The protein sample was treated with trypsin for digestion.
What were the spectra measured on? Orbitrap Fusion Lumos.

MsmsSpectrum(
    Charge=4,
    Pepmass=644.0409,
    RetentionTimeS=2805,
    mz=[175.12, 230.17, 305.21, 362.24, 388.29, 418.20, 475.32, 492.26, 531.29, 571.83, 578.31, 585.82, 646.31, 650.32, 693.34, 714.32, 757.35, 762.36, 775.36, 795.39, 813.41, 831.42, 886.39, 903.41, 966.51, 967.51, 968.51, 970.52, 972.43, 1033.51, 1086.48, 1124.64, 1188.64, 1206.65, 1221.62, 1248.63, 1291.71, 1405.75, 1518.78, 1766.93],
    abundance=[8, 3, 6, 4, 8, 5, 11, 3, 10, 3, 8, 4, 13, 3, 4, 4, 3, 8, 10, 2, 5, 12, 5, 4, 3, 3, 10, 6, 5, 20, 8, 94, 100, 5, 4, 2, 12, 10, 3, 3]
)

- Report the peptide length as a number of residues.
  It contains 16 residues.

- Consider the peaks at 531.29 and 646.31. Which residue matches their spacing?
  The spacing comes out at 115.02. That corresponds to aspartate (D), residue mass 115.03.

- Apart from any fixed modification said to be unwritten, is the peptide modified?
  Yes. Present: a TMTpro tag on the N-terminus, phosphorylation on S5, a TMTpro tag on K7 and phosphorylation on S9.

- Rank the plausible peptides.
  (tmtpro)-GTDDS(ph)PK(tmtpro)NS(ph)QEDLQDR
Estimated probability: 99%
Other candidates: n/a

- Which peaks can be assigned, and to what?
  - y5+, 646.31
- b7-H3PO4+, 1291.71
- y4+, 531.29
- y6+, 775.36
- b8-H3PO4+, 1405.75
- y1+, 175.12
- b5-H3PO4+, 762.36
- y9-H3PO4+, 1086.48
- b3+, 578.31
- intact tag, 305.21
- y3+, 418.20
- y8-H3PO4+, 972.43
- y7-NH3+, 886.39
- b1+, 362.24
- y7+, 903.41
- b4+, 693.34
- y6-H2O+, 757.35
- y10-H3PO4+, 1518.78

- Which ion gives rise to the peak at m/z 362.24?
  The ion observed at m/z 362.24 is b1+. It represents the first residue (G), charge 1+.

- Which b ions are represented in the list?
  b1, b3 and b4.

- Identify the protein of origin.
  Transcription elongation factor A protein-like 3 (Tceal3, Q8R0A5), residues 116 to 131 (not unique: other genes encoding it, 2).